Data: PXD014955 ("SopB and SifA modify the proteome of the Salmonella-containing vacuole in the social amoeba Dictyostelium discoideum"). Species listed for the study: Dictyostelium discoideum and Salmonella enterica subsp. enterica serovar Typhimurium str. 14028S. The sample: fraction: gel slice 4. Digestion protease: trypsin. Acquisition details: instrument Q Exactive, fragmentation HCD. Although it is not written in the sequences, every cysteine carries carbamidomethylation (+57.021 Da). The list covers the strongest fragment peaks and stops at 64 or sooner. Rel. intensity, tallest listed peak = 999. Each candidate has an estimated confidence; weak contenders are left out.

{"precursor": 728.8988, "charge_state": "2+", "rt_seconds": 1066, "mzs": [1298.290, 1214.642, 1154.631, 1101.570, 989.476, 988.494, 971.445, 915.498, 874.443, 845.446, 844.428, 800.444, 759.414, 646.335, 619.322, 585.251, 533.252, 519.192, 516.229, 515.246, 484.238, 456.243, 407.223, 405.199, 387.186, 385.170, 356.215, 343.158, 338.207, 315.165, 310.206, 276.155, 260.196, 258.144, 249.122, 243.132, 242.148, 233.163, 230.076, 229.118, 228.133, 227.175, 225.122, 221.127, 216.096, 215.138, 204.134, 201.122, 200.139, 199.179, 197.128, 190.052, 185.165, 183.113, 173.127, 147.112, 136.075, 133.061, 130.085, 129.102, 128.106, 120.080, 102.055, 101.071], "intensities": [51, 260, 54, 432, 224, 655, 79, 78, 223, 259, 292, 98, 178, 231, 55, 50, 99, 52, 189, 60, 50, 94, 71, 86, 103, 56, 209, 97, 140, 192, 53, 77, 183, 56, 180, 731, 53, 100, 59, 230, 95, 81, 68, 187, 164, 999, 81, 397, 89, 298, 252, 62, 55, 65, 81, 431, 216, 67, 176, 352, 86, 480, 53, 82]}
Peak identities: a_2 (215.138), b_2 (243.132), y_8 (988.494), y_9 (1101.570), y_1 (147.112), DL-28 internal (201.122), y_1-18 (129.102), II-28 internal (199.179), y_10 (1214.642), y_5 (646.335), DL internal (229.118), y_7 (874.443), b_3 (356.215), y_4-17 (516.229), y_6 (759.414), y_1-17 (130.085), b_3-18 (338.207), y_3-18 (387.186), y_4 (533.252), IND internal (343.158), IN internal (228.133), IIND internal (456.243), IN-28 internal (200.139), y_3 (405.199), immonium Q (101.071), II internal (227.175), y_2 (276.155), b_2-18 (225.122), y_4-18 (515.246), ND internal (230.076), y_2-18 (258.144), LQ internal (242.148), a_1 (102.055)
Match: EIIINDLLQEEK
Match probability: 99%
Intensity explained: 65%; Bonds covered: 10 of 11; Source protein: RNA polymerase II-associated factor 1 (paf1, Q55E33); Taxon: Dictyostelium discoideum; Order not shown by the fragments: E1-I2